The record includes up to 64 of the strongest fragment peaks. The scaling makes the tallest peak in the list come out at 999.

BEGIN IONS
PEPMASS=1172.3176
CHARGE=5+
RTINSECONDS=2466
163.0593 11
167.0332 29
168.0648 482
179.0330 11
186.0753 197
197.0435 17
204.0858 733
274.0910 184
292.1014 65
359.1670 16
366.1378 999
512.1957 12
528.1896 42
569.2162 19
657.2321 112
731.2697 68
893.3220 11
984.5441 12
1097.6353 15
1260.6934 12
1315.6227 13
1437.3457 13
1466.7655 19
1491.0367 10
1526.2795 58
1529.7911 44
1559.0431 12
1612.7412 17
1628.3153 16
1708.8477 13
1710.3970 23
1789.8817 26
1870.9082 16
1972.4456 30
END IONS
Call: RSDSVILNVLYGPDAPTISPLN[Glycan:HexNAc5Hex6Fuc1NeuAc3]TSYR at M+2 [90%]
Elemental formula: C241H388N42O124
Calculated monoisotopic mass: 5854.5346 Da
Bonds covered: 5 of 25
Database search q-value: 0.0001
Observed mass: 5856.552 Da (M+2 peak)
Order not shown by the fragments: R1-D3, S4-V9, G12-D14, A15-R26
Identified fragments: b3 = 359.1670; b9 = 984.5441; b10 = 1097.6353; b11 = 1260.6934; b14 = 1529.7911; HexNAc-2H2O oxonium = 168.0648; HexNAc-H2O oxonium = 186.0753; HexNAc oxonium = 204.0858; NeuAc-H2O oxonium = 274.0910; NeuAc oxonium = 292.1014; HexHexNAc oxonium = 366.1378; HexHexNAcFuc oxonium = 512.1957; Hex2HexNAc oxonium = 528.1896; HexHexNAcNeuAc oxonium = 657.2321; Y1++ = 1526.2795; Y3++ = 1708.8477; Y4++ = 1789.8817; Y5++ = 1870.9082

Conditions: Digestion: trypsin. The fragmentation method was HCD.